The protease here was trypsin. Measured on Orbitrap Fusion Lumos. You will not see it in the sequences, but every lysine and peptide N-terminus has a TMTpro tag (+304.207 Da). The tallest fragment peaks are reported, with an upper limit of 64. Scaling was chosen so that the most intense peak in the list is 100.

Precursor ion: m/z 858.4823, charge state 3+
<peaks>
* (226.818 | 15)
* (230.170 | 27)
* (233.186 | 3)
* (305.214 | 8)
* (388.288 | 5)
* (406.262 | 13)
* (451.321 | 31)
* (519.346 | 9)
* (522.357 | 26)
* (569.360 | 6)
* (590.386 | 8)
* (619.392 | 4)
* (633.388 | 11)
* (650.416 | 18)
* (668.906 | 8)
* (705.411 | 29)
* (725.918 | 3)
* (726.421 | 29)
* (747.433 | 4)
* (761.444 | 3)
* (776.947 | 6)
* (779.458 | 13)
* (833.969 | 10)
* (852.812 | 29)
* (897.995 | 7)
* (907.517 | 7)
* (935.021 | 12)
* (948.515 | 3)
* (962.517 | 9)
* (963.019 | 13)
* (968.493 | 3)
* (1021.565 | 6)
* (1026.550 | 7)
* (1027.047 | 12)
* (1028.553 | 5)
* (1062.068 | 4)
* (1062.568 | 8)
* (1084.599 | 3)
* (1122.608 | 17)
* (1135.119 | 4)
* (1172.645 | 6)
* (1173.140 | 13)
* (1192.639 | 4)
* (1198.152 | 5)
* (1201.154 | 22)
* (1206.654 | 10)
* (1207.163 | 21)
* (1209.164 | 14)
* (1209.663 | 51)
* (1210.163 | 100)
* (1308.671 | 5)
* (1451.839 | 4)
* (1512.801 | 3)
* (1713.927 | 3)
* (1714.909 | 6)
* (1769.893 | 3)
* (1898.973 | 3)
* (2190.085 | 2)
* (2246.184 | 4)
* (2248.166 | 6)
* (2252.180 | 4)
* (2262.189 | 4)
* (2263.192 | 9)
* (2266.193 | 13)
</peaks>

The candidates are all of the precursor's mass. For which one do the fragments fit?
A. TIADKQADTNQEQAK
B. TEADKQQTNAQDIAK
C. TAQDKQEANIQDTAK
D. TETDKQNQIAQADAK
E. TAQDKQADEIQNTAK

Candidate A, TIADKQADTNQEQAK. Matched b and y ions: 25 for A, 7 for B, 7 for C, 8 for D and 6 for E.

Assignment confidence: 99%
Peak annotations: 451.32 (y1), 522.36 (y2), 650.42 (y3), 779.46 (y4), 907.52 (y5), 1021.57 (y6), 1122.61 (y7), 1308.67 (y9), 935.02 (y11²⁺), 1084.60 (y14²⁺), 406.26 (b1), 519.35 (b2), 590.39 (b3), 705.41 (b4), 569.36 (b5²⁺), 633.39 (b6²⁺), 668.91 (b7²⁺), 1451.84 (b8), 726.42 (b8²⁺), 776.95 (b9²⁺), 833.97 (b10²⁺), 898.00 (b11²⁺), 962.52 (b12²⁺), 1026.55 (b13²⁺), 1062.07 (b14²⁺), 761.44 (y4-H2O), 852.81 (prec-NH3³⁺), 747.43 (int. ADKQ), 305.21 (intact tag), 963.02 (b12²⁺ 13C), 1027.05 (b13²⁺ 13C), 1062.57 (b14²⁺ 13C)